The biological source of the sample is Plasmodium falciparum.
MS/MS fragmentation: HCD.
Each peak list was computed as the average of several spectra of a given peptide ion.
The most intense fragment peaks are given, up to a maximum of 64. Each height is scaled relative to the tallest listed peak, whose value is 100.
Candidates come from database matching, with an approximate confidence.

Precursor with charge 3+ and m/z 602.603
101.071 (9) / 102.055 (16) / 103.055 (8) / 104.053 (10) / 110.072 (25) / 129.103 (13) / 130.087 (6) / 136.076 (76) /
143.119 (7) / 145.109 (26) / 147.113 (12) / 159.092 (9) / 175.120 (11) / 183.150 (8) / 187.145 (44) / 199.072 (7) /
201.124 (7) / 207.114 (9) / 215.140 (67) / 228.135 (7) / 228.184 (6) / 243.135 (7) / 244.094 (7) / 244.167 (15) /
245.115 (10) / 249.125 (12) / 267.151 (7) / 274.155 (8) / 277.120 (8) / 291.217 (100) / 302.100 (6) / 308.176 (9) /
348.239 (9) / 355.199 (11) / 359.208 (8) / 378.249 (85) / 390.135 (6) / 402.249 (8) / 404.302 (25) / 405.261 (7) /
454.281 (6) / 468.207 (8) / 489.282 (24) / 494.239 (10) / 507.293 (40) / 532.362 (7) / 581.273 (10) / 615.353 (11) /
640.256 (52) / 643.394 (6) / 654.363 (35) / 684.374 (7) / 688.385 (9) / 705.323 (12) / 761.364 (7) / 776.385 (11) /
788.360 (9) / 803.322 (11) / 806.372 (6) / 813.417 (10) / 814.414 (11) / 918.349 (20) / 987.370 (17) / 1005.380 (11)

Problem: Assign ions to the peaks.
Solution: y1 +K[iTRAQ4plex] (291.217), y2 +S (378.249), y3 +E (507.293), y4 +F (654.363), b1 +[iTRAQ4plex]-Y (308.176), b2 +C[Carbamidomethyl] (468.207), b4 +GD (640.256), b5 +Y (803.322), b6 +D (918.349), b7 +S (1005.380), y3-H2O (489.282), b7-H2O (987.370), FE-CO internal (249.125), FE internal (277.120), immonium E (102.055), immonium Y (136.076), cleaved tag (145.109)

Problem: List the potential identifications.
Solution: [iTRAQ4plex]-YC[Carbamidomethyl]GDYDSFFESK[iTRAQ4plex], 99%